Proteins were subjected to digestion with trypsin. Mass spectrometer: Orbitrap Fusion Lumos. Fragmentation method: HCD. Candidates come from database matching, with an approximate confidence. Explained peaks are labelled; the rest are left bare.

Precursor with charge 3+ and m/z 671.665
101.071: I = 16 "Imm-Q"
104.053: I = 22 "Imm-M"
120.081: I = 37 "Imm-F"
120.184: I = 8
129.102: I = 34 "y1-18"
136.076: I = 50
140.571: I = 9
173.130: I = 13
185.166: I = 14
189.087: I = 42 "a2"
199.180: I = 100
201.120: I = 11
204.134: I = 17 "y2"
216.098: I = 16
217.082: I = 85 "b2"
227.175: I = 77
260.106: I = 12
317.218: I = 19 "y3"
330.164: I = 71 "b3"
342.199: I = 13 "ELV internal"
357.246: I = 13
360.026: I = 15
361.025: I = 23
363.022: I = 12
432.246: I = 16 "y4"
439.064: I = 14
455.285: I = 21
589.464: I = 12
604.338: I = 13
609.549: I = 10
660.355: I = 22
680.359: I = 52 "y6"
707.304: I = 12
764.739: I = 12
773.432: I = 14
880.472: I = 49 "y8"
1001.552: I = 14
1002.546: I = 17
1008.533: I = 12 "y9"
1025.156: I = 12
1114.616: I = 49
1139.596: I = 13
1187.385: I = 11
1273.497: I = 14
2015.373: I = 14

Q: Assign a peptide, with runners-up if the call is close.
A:
  SELVTESQMQSIFTDIGK, 0.99

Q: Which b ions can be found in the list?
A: b2 and b3.

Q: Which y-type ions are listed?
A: y2, y3, y4, y6, y8 and y9.